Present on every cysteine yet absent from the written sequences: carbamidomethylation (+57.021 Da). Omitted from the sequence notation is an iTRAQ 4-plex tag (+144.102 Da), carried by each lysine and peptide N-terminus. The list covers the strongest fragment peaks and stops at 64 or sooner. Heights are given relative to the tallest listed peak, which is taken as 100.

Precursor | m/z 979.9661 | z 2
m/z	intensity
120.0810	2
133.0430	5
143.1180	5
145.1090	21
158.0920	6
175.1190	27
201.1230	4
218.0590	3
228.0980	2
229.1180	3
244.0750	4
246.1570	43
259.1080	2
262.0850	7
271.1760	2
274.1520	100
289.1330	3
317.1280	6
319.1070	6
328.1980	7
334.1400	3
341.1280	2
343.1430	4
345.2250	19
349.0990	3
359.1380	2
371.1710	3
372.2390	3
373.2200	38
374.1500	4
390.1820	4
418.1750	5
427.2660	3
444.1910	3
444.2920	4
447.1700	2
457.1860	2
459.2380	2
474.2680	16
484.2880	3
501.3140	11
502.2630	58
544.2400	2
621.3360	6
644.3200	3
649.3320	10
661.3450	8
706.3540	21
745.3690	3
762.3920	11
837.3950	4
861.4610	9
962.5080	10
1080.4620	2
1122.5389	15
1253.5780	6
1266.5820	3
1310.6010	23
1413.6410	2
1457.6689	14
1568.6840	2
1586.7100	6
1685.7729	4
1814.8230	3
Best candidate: EVEFGMCTVTCGVGIR
P(correct): 99%
Not ruled out: none
PTMs: only the fixed ones; Share of listed intensity explained: 92%; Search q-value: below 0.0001; Protein's organism: Mus musculus; Observed mass: 1957.918 Da; Order not shown by the fragments: G14-I15
Assignments:
274.15,b1
502.26,b3
246.16,a1
373.22,b2
175.12,y1
1310.60,y12
706.35,b5
145.11,intact tag
345.23,y3
474.27,a3
1122.54,y10
1457.67,y13
501.31,y5
762.39,y7
962.51,y9
649.33,b4
861.46,y8
661.35,y6
262.09,internal CT
328.20,y3-NH3
621.34,a4
1253.58,y11
1586.71,y14
317.13,internal CGV
158.09,y1-NH3
319.11,internal TCG
418.18,internal VTCG
133.04,immonium C(cam)
837.40,b6
444.29,y4
201.12,internal TV
1685.77,y15
244.08,internal CT-H2O
374.15,internal CGVG
218.06,internal CG
484.29,y5-NH3
427.27,y4-NH3
349.10,internal GMC
644.32,y6-NH3
334.14,internal EFG
229.12,internal VE
745.37,y7-NH3
120.08,immonium F
1080.46,b8-H2O
271.18,y2-NH3

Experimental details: The sample material stems from Mus musculus. Conditions of this sample: material: sperm; itraq mix: Cmtm4 knockout and wild type. The proteins had been digested by trypsin. The experiment used Q Exactive as its mass spectrometer.